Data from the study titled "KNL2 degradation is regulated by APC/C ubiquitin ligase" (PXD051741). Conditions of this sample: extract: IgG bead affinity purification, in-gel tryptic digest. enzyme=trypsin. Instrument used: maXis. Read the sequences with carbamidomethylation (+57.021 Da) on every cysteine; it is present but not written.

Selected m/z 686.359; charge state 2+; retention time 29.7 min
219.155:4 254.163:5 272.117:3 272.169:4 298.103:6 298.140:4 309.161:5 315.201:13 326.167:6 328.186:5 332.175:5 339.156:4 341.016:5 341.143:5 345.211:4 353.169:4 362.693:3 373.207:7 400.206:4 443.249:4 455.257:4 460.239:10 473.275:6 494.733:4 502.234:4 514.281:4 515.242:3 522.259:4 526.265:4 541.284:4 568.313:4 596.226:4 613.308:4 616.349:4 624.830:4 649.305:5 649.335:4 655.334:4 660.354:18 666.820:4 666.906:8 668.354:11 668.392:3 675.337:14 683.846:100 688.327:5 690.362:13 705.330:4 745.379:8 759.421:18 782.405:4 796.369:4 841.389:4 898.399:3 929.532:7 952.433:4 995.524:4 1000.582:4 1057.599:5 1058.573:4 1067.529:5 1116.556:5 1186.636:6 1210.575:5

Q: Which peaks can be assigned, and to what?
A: 373.207 -> y3 +PEK, 460.239 -> y4 +S, 660.354 -> y6 +TV, 759.421 -> y7 +V, 929.532 -> y9 +GI, 1000.582 -> y10 +A, 1057.599 -> y11 +G, 1186.636 -> y12 +E, 649.335 -> y13-NH3^2, 298.103 -> b3-NH3, 796.369 -> b9-NH3

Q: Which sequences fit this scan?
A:
#1 GQEGAGIVTVSPEK | very strong

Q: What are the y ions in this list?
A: y3, y4, y6, y7, y9, y10, y11 and y12.

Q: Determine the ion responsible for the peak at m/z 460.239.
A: The identity of the m/z 460.239 peak is y4: the last 4 residues (SPEK), charge 1+.

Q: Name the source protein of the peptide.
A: Amidophosphoribosyltransferase 1, chloroplastic (ASE1, Q9SI61), residues 117 to 130 (not unique: other genes encoding it, 2).